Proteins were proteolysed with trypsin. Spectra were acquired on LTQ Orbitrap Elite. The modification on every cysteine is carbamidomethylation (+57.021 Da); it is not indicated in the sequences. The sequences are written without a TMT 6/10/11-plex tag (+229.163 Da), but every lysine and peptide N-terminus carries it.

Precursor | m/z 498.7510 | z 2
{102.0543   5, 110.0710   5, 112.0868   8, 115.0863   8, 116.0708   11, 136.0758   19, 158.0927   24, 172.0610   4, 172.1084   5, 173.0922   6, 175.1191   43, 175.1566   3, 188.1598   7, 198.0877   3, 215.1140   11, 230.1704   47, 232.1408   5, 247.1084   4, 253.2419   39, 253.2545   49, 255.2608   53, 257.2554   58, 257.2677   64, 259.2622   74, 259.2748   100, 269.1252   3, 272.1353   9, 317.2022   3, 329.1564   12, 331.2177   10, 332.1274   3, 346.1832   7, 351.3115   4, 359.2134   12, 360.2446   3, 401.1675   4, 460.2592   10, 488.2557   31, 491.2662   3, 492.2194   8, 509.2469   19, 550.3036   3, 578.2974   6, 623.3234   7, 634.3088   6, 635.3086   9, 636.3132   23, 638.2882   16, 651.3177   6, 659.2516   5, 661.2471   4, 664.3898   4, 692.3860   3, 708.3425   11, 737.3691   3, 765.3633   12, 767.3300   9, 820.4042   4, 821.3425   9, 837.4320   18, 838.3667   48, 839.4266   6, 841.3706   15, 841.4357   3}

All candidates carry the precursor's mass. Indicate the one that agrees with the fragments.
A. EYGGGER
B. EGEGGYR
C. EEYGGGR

C; EEYGGGR. Matched b and y ions per candidate: 4 for A, 3 for B and 10 for C.

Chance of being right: 99%
Annotated peaks: 102.0543 [imm E], 112.0868 [imm R-NH3], 136.0758 [imm Y], 158.0927 [y1-NH3], 175.1191 [y1], 215.1140 [y2-NH3], 230.1704 [intact tag], 232.1408 [y2], 272.1353 [y3-NH3], 329.1564 [y4-NH3], 331.2177 [a1], 346.1832 [y4], 359.2134 [b1], 460.2592 [a2], 488.2557 [b2], 492.2194 [y5-NH3], 509.2469 [y5], 623.3234 [a3], 638.2882 [y6], 651.3177 [b3], 708.3425 [b4], 737.3691 [a5], 765.3633 [b5]